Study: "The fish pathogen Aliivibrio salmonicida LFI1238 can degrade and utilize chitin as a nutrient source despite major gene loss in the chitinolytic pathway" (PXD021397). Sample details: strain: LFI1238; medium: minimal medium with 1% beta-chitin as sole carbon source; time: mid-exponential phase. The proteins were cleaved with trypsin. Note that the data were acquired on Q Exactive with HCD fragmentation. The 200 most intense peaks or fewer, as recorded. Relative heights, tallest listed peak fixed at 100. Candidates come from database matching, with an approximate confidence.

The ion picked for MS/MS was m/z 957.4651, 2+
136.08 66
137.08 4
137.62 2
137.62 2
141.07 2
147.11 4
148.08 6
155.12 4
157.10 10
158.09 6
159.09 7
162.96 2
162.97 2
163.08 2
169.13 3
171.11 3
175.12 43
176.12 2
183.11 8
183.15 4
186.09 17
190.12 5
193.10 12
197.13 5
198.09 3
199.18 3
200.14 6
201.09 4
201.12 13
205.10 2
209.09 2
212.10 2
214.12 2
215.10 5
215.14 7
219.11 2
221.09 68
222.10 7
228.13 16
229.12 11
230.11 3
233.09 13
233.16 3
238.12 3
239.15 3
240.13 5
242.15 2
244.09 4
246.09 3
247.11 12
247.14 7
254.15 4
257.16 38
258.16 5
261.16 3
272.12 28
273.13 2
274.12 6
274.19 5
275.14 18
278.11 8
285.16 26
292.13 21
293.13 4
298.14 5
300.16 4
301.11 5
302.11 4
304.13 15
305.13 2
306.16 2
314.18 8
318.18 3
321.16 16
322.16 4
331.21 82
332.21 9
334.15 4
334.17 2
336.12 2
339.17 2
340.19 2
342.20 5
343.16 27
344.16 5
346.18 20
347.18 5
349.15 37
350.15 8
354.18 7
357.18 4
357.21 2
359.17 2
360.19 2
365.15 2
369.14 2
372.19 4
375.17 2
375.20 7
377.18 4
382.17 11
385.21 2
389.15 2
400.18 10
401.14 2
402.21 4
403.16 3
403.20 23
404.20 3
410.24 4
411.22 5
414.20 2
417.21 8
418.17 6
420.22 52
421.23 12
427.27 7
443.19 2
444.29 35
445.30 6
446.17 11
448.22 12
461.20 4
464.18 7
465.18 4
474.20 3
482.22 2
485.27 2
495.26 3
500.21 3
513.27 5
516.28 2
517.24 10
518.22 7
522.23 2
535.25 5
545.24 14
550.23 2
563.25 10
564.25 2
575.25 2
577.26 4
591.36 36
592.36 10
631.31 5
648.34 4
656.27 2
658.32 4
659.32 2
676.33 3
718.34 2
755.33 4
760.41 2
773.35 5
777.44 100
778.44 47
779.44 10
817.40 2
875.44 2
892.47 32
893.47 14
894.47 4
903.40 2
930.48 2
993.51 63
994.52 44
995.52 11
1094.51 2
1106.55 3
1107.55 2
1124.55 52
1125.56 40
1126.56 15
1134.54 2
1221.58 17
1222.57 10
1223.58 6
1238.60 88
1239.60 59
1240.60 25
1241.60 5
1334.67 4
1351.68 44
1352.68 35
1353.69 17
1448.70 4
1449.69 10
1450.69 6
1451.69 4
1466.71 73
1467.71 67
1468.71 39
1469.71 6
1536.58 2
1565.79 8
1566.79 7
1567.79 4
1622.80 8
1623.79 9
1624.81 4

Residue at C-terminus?
Arginine [R].

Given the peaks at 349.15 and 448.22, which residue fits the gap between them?
The two peaks differ by 99.07; this matches valine (V), residue mass 99.07.

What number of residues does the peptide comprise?
Number of residues: 17.

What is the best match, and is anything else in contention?
YGAGVDLNMTDWFIGVR [near certain, 99%]

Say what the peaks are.
136.08,imm Y
137.08,imm Y 13C
157.10,internal GV
158.09,y1-NH3
159.09,imm W
171.11,internal IG
175.12,y1
176.12,y1 13C
186.09,internal GAG
193.10,a2
200.14,internal LN-CO
201.12,internal DL-CO
215.10,internal VD
221.09,b2
222.10,b2 13C
228.13,internal LN
229.12,internal DL
233.16,internal FI-CO
246.09,internal NM
257.16,y2-NH3
258.16,y2-NH3 13C
261.16,internal FI
272.12,internal GVD
273.13,internal GVD 13C
274.12,b3-H2O
274.19,y2
285.16,internal GAGV
292.13,b3
293.13,b3 13C
302.11,internal DW
306.16,internal WF-CO
314.18,y3-NH3
318.18,internal FIG
321.16,a4
322.16,a4 13C
331.21,y3
332.21,y3 13C
334.15,internal WF
343.16,internal DLN
344.16,internal DLN 13C
349.15,b4
350.15,b4 13C
359.17,internal LNM
385.21,internal GVDL
403.16,internal TDW
420.22,a5
421.23,a5 13C
427.27,y4-NH3
444.29,y4
445.30,y4 13C
448.22,b5
474.20,internal DLNM
535.25,a6
545.24,b6-H2O
550.23,internal TDWF
563.25,b6
564.25,b6 13C
591.36,y5
592.36,y5 13C
648.34,a7
658.32,b7-H2O
659.32,b7-H2O 13C
676.33,b7
760.41,y6-NH3
773.35,b8-NH3
777.44,y6
778.44,y6 13C
779.44,y6 13C2
875.44,y7-NH3
892.47,y7
893.47,y7 13C
894.47,y7 13C2
903.40,b9-H2O
993.51,y8
994.52,y8 13C
995.52,y8 13C2
1106.55,y9-H2O
1107.55,y9-H2O 13C
1124.55,y9
1125.56,y9 13C
1126.56,y9 13C2
1221.58,y10-NH3
1222.57,y10-NH3 13C
1223.58,y10-NH3 13C2
1238.60,y10
1239.60,y10 13C
1240.60,y10 13C2
1241.60,y10 13C3
1351.68,y11
1352.68,y11 13C
1353.69,y11 13C2
1448.70,y12-H2O
1449.69,y12-NH3
1450.69,y12-NH3 13C
1451.69,y12-NH3 13C2
1466.71,y12
1467.71,y12 13C
1468.71,y12 13C2
1469.71,y12 13C3
1565.79,y13
1566.79,y13 13C
1567.79,y13 13C2
1622.80,y14